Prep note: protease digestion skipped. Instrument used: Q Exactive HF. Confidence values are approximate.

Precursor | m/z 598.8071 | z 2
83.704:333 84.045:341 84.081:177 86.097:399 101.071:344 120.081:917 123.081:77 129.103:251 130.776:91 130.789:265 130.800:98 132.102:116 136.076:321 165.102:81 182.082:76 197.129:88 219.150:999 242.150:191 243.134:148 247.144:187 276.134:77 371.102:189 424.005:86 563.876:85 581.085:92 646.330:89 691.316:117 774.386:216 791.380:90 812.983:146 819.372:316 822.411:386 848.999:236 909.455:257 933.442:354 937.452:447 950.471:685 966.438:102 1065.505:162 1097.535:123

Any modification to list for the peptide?
No, nothing to report.

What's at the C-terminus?
The residue is leucine or isoleucine (L/I).

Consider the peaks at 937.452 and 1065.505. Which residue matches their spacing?
Here the gap is 128.053, a match for glutamine (Q) with its residue mass of 128.059.

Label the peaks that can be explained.
84.045 imm Q-NH3
86.097 imm L/I
101.071 imm Q
120.081 imm F
132.102 y1
136.076 imm Y
219.150 a2
242.150 y2-H2O
243.134 y2-NH3
247.144 b2
276.134 int. FQ
646.330 b5
774.386 b6
822.411 y6
909.455 a7
933.442 y7-NH3
937.452 b7
950.471 y7
1065.505 b8
1097.535 y8

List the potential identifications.
- VFQDRQYQI - 0.99